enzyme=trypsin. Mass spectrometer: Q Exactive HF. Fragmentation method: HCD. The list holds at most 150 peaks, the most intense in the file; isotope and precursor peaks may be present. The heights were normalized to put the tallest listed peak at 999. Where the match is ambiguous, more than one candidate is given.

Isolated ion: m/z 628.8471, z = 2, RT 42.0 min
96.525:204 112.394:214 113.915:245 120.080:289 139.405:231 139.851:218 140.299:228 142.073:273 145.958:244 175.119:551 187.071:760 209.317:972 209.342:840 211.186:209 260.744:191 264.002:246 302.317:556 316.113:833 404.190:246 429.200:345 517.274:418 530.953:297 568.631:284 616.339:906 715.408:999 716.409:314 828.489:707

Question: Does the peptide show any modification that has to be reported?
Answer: Negative.

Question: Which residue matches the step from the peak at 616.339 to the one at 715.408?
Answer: Subtraction gives 99.069, which matches the residue mass of valine (V) (99.068).

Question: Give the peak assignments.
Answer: 175.119 = y1 | 404.190 = y3 | 517.274 = y4 | 616.339 = y5 | 715.408 = y6 | 828.489 = y7 | 187.071 = b2 | 316.113 = b3 | 429.200 = b4 | 716.409 = y6 isotope

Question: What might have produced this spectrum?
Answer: ADELLVVLNDR (confidence 99%)

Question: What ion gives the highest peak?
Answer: The ion at m/z 715.408 is y6, corresponding to the last 6 residues (VVLNDR), charge 1+.

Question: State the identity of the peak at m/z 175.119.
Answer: m/z: 175.119 | Ion: y1 | Description: the last residue (R), charge 1+

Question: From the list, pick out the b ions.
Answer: b2, b3 and b4.

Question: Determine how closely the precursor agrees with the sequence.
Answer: Theory gives m/z 628.8459; the error is then +1.9 ppm.